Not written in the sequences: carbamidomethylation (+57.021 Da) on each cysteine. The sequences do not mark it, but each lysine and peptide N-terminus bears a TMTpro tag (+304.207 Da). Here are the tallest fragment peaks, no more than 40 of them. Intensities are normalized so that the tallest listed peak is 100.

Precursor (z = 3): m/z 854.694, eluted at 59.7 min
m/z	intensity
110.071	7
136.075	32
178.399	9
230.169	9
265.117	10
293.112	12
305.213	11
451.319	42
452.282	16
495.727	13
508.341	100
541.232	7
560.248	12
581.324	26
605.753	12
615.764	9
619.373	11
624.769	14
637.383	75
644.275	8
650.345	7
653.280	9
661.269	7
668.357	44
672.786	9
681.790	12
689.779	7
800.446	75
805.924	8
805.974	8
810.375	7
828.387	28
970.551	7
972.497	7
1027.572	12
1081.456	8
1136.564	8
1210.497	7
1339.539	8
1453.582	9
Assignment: FESCS[Phospho]S[Phospho]DEEGGLYEGK (98%)
Bond coverage: 10 of 15
Observed mass: 2561.060 Da
Stretches of unproven order: S5-E9, G11-L12
Peaks accounted for: 136.075 immonium Y, 265.117 int. YE-CO, 293.112 int. YE, 305.213 cleaved tag, 451.319 y1, 452.282 b1, 508.341 y2, 581.324 b2, 619.373 y3-H2O, 637.383 y3, 650.345 b3-H2O, 668.357 b3, 800.446 y4, 810.375 b4-H2O, 828.387 b4, 970.551 y6, 1027.572 y7

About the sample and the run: Species: Homo sapiens. The protein sample was treated with trypsin for digestion. Data were collected with HCD fragmentation on Orbitrap Fusion Lumos.